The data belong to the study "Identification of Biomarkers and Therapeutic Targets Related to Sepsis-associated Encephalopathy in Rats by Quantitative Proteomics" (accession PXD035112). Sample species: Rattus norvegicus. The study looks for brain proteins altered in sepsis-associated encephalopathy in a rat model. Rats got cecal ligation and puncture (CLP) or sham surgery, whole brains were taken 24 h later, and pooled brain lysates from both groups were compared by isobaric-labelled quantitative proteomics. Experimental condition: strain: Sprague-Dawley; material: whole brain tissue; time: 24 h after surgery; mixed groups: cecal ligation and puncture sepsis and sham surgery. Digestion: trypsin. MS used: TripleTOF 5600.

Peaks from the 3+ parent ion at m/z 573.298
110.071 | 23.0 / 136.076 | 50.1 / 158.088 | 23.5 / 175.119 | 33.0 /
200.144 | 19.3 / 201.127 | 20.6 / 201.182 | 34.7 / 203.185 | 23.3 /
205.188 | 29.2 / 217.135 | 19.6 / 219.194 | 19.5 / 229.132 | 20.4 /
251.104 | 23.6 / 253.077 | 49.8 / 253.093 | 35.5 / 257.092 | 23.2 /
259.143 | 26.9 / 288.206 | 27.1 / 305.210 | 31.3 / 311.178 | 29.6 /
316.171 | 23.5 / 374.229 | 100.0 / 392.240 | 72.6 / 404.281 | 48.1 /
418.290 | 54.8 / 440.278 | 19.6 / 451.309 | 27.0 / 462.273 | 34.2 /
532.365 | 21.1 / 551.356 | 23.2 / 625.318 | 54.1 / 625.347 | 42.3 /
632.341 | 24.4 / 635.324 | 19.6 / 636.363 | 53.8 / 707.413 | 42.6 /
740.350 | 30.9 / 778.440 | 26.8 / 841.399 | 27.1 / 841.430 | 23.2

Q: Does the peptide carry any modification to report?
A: Yes, this peptide has an iTRAQ 8-plex tag on the N-terminus.

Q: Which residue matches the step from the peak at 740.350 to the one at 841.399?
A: For a gap of 101.049, the match is threonine (T), with residue mass 101.048.

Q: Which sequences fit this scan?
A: [iTRAQ8plex]-SPFAAVTDYSVTR (confidence 0.99)

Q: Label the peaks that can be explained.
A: imm(Y) at 136.08; y1 at 175.12; y2-NH3 at 259.14; cleaved tag at 305.21; b1 at 392.24; y4 at 462.27; y5 at 625.32; b3 at 636.36; b4 at 707.41; y6 at 740.35; b5 at 778.44; y7 at 841.40

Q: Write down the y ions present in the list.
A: y1, y4, y5, y6 and y7.

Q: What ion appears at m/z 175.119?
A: That peak, m/z 175.119, is y1: the last residue (R), charge 1+.